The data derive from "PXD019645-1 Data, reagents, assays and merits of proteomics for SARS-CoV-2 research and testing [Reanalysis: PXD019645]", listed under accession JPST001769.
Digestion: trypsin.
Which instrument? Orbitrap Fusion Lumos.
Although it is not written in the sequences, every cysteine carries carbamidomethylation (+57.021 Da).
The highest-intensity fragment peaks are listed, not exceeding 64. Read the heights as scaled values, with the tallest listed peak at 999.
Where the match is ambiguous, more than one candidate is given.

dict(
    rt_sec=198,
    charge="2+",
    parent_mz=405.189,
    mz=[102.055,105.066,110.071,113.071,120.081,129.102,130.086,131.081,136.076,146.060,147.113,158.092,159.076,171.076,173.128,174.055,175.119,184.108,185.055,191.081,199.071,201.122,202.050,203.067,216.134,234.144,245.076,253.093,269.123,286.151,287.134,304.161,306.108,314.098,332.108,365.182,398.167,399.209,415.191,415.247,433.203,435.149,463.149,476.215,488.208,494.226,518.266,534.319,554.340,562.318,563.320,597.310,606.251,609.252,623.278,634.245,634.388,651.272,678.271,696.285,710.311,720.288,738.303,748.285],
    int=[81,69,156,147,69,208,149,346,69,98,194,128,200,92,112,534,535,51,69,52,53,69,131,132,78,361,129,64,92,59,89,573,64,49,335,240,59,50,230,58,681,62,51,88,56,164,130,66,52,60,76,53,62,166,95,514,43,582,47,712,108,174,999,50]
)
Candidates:
#1 ISDEMSK, very strong
Modified residues: none
Chemical formula: C32H56N8O14S
Intensity explained: 27%
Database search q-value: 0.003
Order taken from the database: none
Fragment matches:
102.055: E immonium
129.102: y1-H2O
130.086: y1-NH3
147.113: y1
173.128: a2
201.122: b2
216.134: y2-H2O
234.144: y2
314.098: internal-SDE-H2O
332.108: internal-SDE
365.182: y3
463.149: internal-SDEM
476.215: y4-H2O
494.226: y4
609.252: y5
678.271: y6-H2O
696.285: y6